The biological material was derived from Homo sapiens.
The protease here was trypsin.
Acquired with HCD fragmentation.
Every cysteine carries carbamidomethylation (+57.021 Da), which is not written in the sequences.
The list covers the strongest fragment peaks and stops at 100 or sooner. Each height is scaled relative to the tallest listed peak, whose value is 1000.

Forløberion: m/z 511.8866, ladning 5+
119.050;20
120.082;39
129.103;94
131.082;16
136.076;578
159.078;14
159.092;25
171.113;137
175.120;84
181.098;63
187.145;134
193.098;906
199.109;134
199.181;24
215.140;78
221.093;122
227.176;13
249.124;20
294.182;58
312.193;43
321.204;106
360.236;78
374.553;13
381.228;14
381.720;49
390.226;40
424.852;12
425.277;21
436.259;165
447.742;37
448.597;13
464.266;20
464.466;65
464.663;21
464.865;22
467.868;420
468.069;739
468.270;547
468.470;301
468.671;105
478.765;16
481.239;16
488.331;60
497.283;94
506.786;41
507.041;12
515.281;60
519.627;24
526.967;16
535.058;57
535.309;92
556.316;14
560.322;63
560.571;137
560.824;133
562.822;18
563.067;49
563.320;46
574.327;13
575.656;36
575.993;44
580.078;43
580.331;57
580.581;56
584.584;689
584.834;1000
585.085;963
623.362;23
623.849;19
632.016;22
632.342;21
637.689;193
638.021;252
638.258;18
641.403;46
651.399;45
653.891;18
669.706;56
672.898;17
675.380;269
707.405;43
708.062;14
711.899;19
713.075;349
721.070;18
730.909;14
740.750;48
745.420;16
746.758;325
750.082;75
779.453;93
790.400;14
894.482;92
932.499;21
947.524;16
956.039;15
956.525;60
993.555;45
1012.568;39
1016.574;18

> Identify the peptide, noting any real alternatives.
GYPTLLWFRDGKKVDQYKGKR
Confidence: 99%

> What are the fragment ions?
m/z 193.098: a2
m/z 468.069: y19 5+ M+1
m/z 136.076: Y immonium
m/z 468.270: y19 5+ M+2
m/z 467.868: y19 5+
m/z 713.075: y17 3+
m/z 746.758: y18 3+
m/z 468.470: y19 5+ M+3
m/z 675.380: y16 3+
m/z 638.021: y15 3+ M+1
m/z 637.689: y15 3+
m/z 436.259: y11 3+
m/z 221.093: b2
m/z 497.283: y8 2+
m/z 779.453: y6
m/z 894.482: y7
m/z 175.120: y1
m/z 360.236: y3
m/z 560.322: internal LLWF
m/z 488.331: y4
m/z 294.182: internal PTL-H2O
m/z 381.720: y6-NH3 2+
m/z 993.555: y8
m/z 651.399: y5
m/z 575.993: y14 3+ M+1
m/z 312.193: internal PTL
m/z 390.226: y6 2+
m/z 120.082: F immonium
m/z 1012.568: y16 2+
m/z 447.742: y7 2+
m/z 575.656: y14 3+
m/z 159.092: W immonium
m/z 425.277: internal PTLL
m/z 653.891: y11 2+
m/z 947.524: y15-NH3 2+
m/z 956.039: y15 2+
m/z 374.553: y9 3+